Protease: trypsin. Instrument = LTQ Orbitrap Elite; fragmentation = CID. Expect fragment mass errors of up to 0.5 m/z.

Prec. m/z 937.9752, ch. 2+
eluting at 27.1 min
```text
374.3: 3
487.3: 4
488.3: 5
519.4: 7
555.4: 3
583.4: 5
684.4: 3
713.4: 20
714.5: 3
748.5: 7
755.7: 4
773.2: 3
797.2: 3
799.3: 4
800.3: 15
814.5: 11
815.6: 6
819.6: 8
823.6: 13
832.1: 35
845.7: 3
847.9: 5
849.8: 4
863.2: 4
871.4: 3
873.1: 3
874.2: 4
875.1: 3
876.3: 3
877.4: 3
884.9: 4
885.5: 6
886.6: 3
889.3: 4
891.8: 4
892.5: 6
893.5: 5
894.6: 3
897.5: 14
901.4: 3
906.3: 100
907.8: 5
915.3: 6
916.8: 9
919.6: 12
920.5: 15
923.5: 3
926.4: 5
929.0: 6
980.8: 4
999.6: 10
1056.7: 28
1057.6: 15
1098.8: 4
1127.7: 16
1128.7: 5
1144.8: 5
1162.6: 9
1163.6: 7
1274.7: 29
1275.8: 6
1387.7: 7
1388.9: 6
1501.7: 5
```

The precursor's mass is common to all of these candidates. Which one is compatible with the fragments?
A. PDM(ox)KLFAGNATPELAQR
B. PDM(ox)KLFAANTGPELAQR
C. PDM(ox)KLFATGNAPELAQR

(A)
b and y ions that find a matching peak: 18 for A, 16 for B and 16 for C.

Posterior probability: 0.99
Ion assignments:
y(15)++ 832.1
y(12) 1274.7
y(10) 1056.7
y(6) 713.4
y(11) 1127.7
y(10) isotope 1057.6
y(7) 814.5
y(9) 999.6
b(11) 1162.6
b(7) 819.6
y(13) 1387.7
b(6) 748.5
b(11) isotope 1163.6
y(7) isotope 815.6
y(8) 885.5
y(12) isotope 1275.8
b(11)-H2O 1144.8
b(4) 488.3
b(5)-H2O 583.4
y(11) isotope 1128.7
b(14) 1501.7
y(4) 487.3
y(3) 374.3
y(8) isotope 886.6
y(6) isotope 714.5